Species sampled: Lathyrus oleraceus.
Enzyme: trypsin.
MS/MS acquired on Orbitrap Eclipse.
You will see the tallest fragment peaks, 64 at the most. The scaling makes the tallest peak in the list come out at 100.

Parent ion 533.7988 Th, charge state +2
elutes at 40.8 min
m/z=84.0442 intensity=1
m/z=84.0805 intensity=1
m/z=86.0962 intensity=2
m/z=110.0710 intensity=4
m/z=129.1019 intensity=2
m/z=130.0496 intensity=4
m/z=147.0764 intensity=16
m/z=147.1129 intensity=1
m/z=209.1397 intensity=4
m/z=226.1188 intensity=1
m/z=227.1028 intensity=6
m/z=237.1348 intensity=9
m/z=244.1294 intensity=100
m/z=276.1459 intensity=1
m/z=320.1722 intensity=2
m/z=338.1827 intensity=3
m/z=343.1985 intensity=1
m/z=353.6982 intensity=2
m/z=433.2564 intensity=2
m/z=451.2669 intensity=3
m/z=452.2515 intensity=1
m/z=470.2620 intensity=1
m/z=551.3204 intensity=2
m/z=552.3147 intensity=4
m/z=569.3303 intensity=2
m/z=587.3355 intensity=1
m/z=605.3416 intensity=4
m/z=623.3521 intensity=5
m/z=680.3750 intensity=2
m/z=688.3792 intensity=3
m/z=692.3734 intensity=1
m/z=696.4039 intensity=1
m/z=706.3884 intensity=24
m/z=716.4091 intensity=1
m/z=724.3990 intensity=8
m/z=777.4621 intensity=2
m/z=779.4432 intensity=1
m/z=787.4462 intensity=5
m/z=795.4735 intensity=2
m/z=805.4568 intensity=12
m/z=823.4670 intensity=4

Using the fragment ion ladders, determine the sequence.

Neutral precursor mass: 1065.583 Da, from m/z 533.7988 at charge 2+.

Series: y; read from: C-terminus; start: water plus a proton (19.018):
y1 147.0764: +128.0586 = Q
y2 244.1294: +97.0530 = P
y3 343.1985: +99.0691 = V
Interval from the last y ion to the full peptide (MH+): 723.39 = a stretch that the mass alone does not identify

The b-ion series, read from the N-terminus, with a start of 1.007 (one proton):
b2 237.1348: +236.1275 = a gap (could be H + V, in either order)
b3 338.1827: +101.0479 = T
b4 451.2669: +113.0842 = L/I
b5 552.3147: +101.0478 = T
b6 623.3521: +71.0374 = A
b7 724.3990: +101.0469 = T
b8 823.4670: +99.0680 = V
Taking water and the last b ion from MH+ leaves 225.11 = a gap (could be P + Q, in either order)

Reading, N- to C-terminus: (236.1275 Da)TLTATVPQ (unresolved stretches are given as masses). L = Leu or Ile.

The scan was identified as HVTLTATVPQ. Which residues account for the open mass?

236.1275: HV, 236.127 by calculation
Its calculated mass is 1065.582 Da, and the precursor gives 1065.583.

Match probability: 99%
Fragment annotation: [(147.0764, "y1 +Q"), (244.1294, "y2 +P"), (343.1985, "y3 +V"), (237.1348, "b2 +HV"), (338.1827, "b3 +T"), (451.2669, "b4 +L"), (552.3147, "b5 +T"), (623.3521, "b6 +A"), (724.3990, "b7 +T"), (823.4670, "b8 +V"), (130.0496, "y1-NH3"), (226.1188, "y2-H2O"), (227.1028, "y2-NH3"), (320.1722, "b3-H2O"), (433.2564, "b4-H2O"), (605.3416, "b6-H2O"), (706.3884, "b7-H2O"), (353.6982, "b7-H2O++"), (805.4568, "b8-H2O"), (209.1397, "a2"), (696.4039, "a7"), (795.4735, "a8"), (84.0442, "imm(Q-NH3)"), (86.0962, "imm(L/I)"), (110.0710, "imm(H)")]